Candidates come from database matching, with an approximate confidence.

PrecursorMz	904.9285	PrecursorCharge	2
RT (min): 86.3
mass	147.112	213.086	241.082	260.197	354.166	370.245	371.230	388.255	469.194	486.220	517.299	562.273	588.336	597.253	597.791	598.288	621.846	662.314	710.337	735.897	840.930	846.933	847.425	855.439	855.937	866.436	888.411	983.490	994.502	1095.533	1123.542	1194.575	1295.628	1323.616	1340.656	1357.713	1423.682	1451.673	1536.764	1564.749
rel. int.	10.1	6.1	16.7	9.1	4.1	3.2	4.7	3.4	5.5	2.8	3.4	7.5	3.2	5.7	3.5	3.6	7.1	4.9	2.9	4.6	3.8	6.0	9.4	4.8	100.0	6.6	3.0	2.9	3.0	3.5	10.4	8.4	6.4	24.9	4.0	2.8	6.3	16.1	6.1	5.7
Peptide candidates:
1. (ac)-S(ph)ELDQLRQEAEQLK, probability 0.99
Chemical formula: C72H122N21O31P
Calculated mass: 1807.8353 Da
Mass error: +3.9 ppm
Intensity explained: 82%
Precursor neutral mass: 1807.842 Da
Fragment annotation: 147.112 is y1 | 241.082 is b2-H3PO4 | 260.197 is y2 | 354.166 is b3-H3PO4 | 370.245 is y3-H2O | 371.230 is y3-NH3 | 388.255 is y3 | 469.194 is b4-H3PO4 | 486.220 is internal ELDQ | 517.299 is y4 | 562.273 is b9-H3PO4++ | 588.336 is y5 | 597.253 is b5-H3PO4 | 597.791 is b10-H3PO4++ | 598.288 is b10-H3PO4++ isotope | 621.846 is y10++ | 662.314 is b11-H3PO4++ | 710.337 is b6-H3PO4 | 735.897 is y12++ | 855.937 is prec-H3PO4++ | 866.436 is b7-H3PO4 | 994.502 is b8-H3PO4 | 1123.542 is b9-H3PO4 | 1194.575 is b10-H3PO4 | 1323.616 is b11-H3PO4 | 1357.713 is y11 | 1451.673 is b12-H3PO4 | 1564.749 is b13-H3PO4

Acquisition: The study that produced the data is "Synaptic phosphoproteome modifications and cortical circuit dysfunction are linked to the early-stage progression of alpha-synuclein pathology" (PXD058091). The sample material stems from Mus musculus. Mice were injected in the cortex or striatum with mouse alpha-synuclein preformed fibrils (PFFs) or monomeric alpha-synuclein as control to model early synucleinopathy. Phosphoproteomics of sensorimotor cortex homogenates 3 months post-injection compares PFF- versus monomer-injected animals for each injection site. The peptides result from digestion with trypsin. For these measurements the instrument was Orbitrap Fusion Lumos and fragmentation was done by HCD.